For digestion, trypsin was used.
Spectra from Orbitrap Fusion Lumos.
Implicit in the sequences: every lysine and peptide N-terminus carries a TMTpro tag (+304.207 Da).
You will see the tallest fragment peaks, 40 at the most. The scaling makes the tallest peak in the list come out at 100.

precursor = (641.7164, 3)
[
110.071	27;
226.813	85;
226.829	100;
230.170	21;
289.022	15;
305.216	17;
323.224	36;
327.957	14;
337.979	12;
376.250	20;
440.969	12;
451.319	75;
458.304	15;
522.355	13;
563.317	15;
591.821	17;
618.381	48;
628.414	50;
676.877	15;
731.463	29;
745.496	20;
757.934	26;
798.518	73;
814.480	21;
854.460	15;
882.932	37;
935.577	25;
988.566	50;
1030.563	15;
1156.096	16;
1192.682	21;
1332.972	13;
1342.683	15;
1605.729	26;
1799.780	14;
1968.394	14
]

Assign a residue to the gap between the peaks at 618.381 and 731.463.
Observed 113.082, residue mass 113.084, matched to leucine or isoleucine (L/I).

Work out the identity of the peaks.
{"Imm-H": 110.071, "intact tag": 305.216, "b1": 376.250, "y4": 458.304, "b8^2": 563.317, "b9^2": 591.821, "b3": 618.381, "y6": 628.414, "b11^2": 676.877, "b4": 731.463, "y8": 798.518, "y9": 935.577, "b7": 988.566, "y12": 1192.682}

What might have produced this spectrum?
AIELAADHGIGLVALR, confident, 99%

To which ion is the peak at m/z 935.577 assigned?
Assignment for m/z 935.577: y9, i.e. the last 9 residues (HGIGLVALR), charge 1+.